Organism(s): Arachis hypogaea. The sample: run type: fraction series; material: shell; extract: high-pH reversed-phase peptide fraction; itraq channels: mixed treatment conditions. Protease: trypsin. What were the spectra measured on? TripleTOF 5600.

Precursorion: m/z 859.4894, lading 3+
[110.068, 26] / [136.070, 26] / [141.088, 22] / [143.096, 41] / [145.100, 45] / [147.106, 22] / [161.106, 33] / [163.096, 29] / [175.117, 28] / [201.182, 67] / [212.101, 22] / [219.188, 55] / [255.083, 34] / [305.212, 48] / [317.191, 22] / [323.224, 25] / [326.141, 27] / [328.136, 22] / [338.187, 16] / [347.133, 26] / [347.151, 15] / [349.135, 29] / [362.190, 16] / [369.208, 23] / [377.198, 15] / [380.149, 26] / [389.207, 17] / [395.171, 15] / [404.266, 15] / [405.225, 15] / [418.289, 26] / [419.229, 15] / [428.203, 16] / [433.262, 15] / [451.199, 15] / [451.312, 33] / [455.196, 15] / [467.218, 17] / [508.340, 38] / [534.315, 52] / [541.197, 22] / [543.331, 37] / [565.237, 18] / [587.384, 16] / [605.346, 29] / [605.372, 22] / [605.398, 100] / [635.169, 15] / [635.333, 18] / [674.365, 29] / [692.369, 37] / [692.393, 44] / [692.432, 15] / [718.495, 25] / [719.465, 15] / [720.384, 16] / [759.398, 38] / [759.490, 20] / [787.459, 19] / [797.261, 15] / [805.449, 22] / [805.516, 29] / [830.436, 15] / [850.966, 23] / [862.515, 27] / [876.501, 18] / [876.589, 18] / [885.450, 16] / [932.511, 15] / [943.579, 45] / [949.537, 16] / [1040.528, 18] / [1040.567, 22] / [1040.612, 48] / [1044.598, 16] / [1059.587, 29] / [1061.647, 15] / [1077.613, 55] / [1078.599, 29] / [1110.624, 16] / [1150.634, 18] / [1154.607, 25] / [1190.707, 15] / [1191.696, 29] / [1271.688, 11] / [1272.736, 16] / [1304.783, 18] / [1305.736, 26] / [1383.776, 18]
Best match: (itraq8)-SAAASLGSQINPNNAASLPGK(itraq8)
Certainty: 0.99
Modifications: an iTRAQ 8-plex tag on the N-terminus and an iTRAQ 8-plex tag on K21; Error: +11.0 ppm; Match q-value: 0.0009; Observed mass: 2575.446 Da; Residues the ladder does not order: S1-A3, L6-G7, I10-N11, P12-N13, N14-A16
Annotation:
| m/z | ion |
|---|---|
| 605.40 | y3 |
| 1077.61 | b9 |
| 534.32 | b3 |
| 692.39 | b5 |
| 508.34 | y2 |
| 451.31 | y1 |
| 605.35 | b4 |
| 674.37 | b5-H2O |
| 805.52 | y5 |
| 1059.59 | b9-H2O |
| 862.52 | b7 |
| 718.50 | y4 |
| 805.45 | y13-H2O(2+) |
| 787.46 | b6-H2O |
| 1383.78 | b12-H2O |
| 1272.74 | y10 |
| 587.38 | y3-H2O |
| 949.54 | b8 |
| 1044.60 | y8-NH3 |
| 1061.65 | y8 |